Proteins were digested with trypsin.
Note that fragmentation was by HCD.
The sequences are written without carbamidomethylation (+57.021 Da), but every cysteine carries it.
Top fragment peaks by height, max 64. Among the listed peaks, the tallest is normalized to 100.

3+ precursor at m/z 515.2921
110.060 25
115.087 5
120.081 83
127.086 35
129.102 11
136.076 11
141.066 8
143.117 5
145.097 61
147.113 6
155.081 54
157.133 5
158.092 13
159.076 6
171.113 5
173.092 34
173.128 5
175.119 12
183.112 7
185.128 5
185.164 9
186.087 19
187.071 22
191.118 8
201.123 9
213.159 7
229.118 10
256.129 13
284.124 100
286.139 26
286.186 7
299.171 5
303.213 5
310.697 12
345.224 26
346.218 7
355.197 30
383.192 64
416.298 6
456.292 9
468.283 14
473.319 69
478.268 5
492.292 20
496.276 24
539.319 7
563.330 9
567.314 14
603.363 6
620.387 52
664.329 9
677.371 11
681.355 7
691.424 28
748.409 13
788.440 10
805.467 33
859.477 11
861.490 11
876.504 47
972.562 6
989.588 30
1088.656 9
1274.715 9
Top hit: ATPGEVLANAFGLRK - 0.60; alternatively ASPAEVLANAFGLRK - 0.40
Precursor neutral mass: 1542.854 Da
Annotation (top candidate): 147.113 -> y(1); 303.213 -> y(2); 416.298 -> y(3); 473.319 -> y(4); 620.387 -> y(5); 310.697 -> y(5)²⁺; 691.424 -> y(6); 346.218 -> y(6)²⁺; 805.467 -> y(7); 876.504 -> y(8); 989.588 -> y(9); 1088.656 -> y(10); 1274.715 -> y(12); 173.092 -> b(2); 129.102 -> y(1)-H2O; 286.186 -> y(2)-NH3; 456.292 -> y(4)-NH3; 603.363 -> y(5)-NH3; 788.440 -> y(7)-NH3; 859.477 -> y(8)-NH3; 972.562 -> y(9)-NH3; 155.081 -> b(2)-H2O; 145.097 -> a(2); 143.117 -> int. GL-CO; 157.133 -> int. LA-CO; 158.092 -> int. AN-CO; 159.076 -> int. GE-CO; 171.113 -> int. GL; 185.128 -> int. LA; 185.164 -> int. VL-CO; 186.087 -> int. AN; 187.071 -> int. GE; 201.123 -> int. EV-CO; 213.159 -> int. VL; 229.118 -> int. EV; 256.129 -> int. TPG; 284.124 -> int. PGE; 286.139 -> int. GEV; 299.171 -> int. LAN; 383.192 -> int. PGEV; 496.276 -> int. PGEVL; 567.314 -> int. PGEVLA; 120.081 -> imm(F)